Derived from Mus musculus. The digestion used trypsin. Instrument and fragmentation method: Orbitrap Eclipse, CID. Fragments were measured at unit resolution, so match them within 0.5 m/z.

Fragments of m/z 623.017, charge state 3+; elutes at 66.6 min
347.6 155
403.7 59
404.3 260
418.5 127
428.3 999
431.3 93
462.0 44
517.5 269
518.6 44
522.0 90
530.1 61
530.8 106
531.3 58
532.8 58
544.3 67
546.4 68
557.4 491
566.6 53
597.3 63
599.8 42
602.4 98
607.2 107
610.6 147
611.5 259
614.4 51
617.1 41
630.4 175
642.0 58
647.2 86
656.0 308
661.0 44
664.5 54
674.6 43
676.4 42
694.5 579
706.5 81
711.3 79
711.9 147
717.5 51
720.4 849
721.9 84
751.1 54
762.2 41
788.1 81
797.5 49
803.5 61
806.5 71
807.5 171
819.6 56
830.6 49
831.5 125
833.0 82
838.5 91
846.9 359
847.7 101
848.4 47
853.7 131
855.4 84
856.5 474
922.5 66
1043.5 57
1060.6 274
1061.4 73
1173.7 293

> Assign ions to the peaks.
428.3 [y4]; 720.4 [b10(2+)]; 694.5 [y6]; 557.4 [y5]; 846.9 [b13(2+)]; 656.0 [b9(2+)]; 1173.7 [b8]; 1060.6 [b7]; 517.5 [b2]; 404.3 [y7(2+)]; 630.4 [b3]; 807.5 [y7]; 418.5 [b1]; 831.5 [b5]; 530.8 [b7(2+)]; 602.4 [a3]; 522.0 [b7-H2O(2+)]; 1061.4 [b7 13C]; 922.5 [y8]; 717.5 [b4]; 797.5 [b12(2+)]; 462.0 [y8(2+)]; 518.6 [b2 13C]

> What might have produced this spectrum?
{"[+304.2071]-LVLSNNDLHEPGVR": "99%"}

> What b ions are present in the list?
b1, b2, b3, b4, b5, b7, b8, b9, b10, b12 and b13.

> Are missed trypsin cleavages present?
None.